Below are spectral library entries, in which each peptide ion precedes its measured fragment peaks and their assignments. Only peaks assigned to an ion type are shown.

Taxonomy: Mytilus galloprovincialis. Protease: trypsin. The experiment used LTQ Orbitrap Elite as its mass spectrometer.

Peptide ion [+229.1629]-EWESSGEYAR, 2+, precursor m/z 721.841
112.087|11% (immonium R-NH3) / 136.076|65% (immonium Y) / 159.091|17% (immonium W) / 175.119|63% (y1) / 230.170|73% (tag ion) / 246.156|12% (y2)
331.217|30% (a1) / 359.213|41% (b1) / 392.192|17% (y3-NH3) / 409.220|31% (y3) / 545.290|14% (b2) / 674.338|39% (b3)
752.320|9% (y7-NH3) / 761.364|22% (b4) / 769.347|52% (y7) / 848.395|16% (b5) / 898.386|20% (y8) / 905.419|38% (b6)
1006.465|41% (a7) / 1034.464|100% (b7) / 1084.475|77% (y9) / 1169.528|13% (a8) / 1197.525|14% (b8)
Chance of being right: 0.99